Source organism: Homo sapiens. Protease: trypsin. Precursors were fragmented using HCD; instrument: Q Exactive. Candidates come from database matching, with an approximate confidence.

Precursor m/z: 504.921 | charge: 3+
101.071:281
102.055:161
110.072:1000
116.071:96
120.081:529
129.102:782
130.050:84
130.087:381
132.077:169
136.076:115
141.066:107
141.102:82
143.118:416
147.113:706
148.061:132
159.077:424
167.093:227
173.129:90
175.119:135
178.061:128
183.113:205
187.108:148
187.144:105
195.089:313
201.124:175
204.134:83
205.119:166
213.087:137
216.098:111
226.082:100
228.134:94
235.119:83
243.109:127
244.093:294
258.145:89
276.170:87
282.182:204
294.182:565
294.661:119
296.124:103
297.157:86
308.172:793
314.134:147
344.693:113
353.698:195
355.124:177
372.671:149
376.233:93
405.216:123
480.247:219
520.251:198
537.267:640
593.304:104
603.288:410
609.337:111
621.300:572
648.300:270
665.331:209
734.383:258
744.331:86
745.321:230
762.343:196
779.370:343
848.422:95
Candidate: LGHPDTLNQGE(+57.02)FK - highly likely
Mods: carbamidomethylation on E11; Elemental formula: C66H101N19O22; Theoretical neutral mass: 1511.7369 Da; Share of listed intensity explained: 71%; Protein match: Protein S100-A9 (S100A9, P06702); Position in protein: 26-38; Organism: Homo sapiens; Neutral mass: 1511.741 Da
Ions assigned:
immonium H	110.07
b(3)	308.17
y(1)-H2O	129.10
y(1)	147.11
y(4)	537.27
b(6)	621.30
y(2)	294.18
immonium F	120.08
a(2)	143.12
y(10)(2+)	603.29
y(1)-NH3	130.09
y(6)	779.37
int. GH	195.09
int. GE(+57.02)	244.09
immonium Q	101.07
y(5)-NH3	648.30
b(7)	734.38
int. GH-CO	167.09
y(3)	480.25
y(5)	665.33
b(5)	520.25
y(6)-NH3	762.34
int. PDT	314.13
int. PD	213.09
int. NQ	243.11
int. GE(+57.02)-CO	216.10
a(6)	593.30
int. PDT-H2O	296.12
int. GE(+57.02)-H2O	226.08
b(8)	848.42
int. LN	228.13
y(2)-H2O	276.17
int. HP	235.12